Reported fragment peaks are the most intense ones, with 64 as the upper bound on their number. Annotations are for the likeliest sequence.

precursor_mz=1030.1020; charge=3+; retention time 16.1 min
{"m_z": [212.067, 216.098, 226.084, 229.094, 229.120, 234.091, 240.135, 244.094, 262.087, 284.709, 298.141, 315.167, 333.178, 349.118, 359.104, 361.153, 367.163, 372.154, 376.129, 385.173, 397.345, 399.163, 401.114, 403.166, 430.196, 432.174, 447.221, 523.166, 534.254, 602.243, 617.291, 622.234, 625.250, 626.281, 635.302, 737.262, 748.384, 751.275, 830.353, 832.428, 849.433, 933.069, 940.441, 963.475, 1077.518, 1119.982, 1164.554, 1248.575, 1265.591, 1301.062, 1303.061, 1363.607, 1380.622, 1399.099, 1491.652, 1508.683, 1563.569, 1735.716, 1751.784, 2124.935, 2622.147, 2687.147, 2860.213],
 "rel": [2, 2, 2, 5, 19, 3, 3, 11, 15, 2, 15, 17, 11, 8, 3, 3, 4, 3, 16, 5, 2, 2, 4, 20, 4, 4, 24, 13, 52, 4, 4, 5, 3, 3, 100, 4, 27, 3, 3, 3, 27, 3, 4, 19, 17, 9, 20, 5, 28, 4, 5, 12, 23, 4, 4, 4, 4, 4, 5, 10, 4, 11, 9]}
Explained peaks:
| m/z | ion |
|---|---|
| 216.098 | internal NT |
| 226.084 | internal NE-H2O |
| 229.094 | internal NN |
| 229.120 | b2 |
| 234.091 | internal C(+71.04)S-CO |
| 244.094 | internal NE |
| 262.087 | internal C(+71.04)S |
| 315.167 | y3-H2O |
| 333.178 | y3 |
| 349.118 | internal SNM(+15.99) |
| 361.153 | internal NM(+15.99)V |
| 372.154 | internal NEQ |
| 376.129 | internal C(+71.04)SN |
| 403.166 | b3 |
| 430.196 | y4-NH3 |
| 432.174 | internal QDTS |
| 447.221 | y4 |
| 523.166 | internal C(+71.04)SNM(+15.99) |
| 534.254 | y5 |
| 617.291 | y6-H2O |
| 635.302 | y6 |
| 748.384 | y7 |
| 751.275 | b6 |
| 849.433 | y8 |
| 940.441 | y17^2 |
| 963.475 | y9 |
| 1077.518 | y10 |
| 1119.982 | y20^2 |
| 1164.554 | y11 |
| 1248.575 | y12-NH3 |
| 1265.591 | y12 |
| 1363.607 | y13-NH3 |
| 1380.622 | y13 |
| 1491.652 | y14-NH3 |
| 1508.683 | y14 |
| 1751.784 | y16 |
| 2622.147 | y24-CH4SO |
| 2860.213 | y25 |
Peptide: DIC(+71.04)SNM(+15.99)VDDEKNEQDTSNNTITSNEGK (fairly high)
Modifications: propionamide on C3 and oxidation on M6 | Monoisotopic mass: 3087.2881 Da | Mass error: -1.3 ppm | Intensity explained: 83% | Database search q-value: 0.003 | Protein: Mediator of RNA polymerase II transcription subunit 14 (PF3D7_0709300, Q8IBZ6) | Protein positions: 1382-1408 | Species: Plasmodium falciparum | Measured neutral mass: 3087.284 Da

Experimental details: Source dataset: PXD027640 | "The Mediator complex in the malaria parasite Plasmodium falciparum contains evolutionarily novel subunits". Sample organism: Plasmodium falciparum 3D7. The sample: strain: 3D7; genotype: PfMed31 HA-tagged; treatment: bait: PfMed31-HA. Proteolysis: trypsin. For these measurements the instrument was Q Exactive.